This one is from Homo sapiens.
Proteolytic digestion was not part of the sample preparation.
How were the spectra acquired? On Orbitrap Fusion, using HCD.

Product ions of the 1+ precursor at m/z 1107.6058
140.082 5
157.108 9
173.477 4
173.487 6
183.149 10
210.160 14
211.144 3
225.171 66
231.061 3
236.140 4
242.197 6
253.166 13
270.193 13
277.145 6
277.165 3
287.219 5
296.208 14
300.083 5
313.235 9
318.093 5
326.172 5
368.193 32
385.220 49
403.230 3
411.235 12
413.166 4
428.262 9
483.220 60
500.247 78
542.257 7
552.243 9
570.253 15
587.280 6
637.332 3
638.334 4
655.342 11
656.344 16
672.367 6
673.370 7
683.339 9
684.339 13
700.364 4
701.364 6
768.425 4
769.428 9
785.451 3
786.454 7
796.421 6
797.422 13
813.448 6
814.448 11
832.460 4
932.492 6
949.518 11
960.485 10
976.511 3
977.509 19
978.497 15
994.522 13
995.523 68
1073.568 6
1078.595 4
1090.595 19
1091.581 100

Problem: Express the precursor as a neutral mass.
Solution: It is 1106.599 Da, since (m/z − 1.00728) × 1 gives that value.

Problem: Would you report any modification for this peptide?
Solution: Negative.

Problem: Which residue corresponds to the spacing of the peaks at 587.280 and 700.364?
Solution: A gap of 113.084 fits leucine or isoleucine (L/I), residue mass 113.084.

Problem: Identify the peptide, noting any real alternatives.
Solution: RLDDSLLYL
Reliability: very high

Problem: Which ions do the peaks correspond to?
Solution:
270.193	b2
385.220	b3
500.247	b4
587.280	b5
700.364	b6
813.448	b7
976.511	b8
483.220	b4-NH3
570.253	b5-NH3
683.339	b6-NH3
796.421	b7-NH3
242.197	a2
672.367	a6
785.451	a7
300.083	int(DDS-H2O)
318.093	int(DDS)

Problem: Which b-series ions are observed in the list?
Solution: b2, b3, b4, b5, b6, b7 and b8.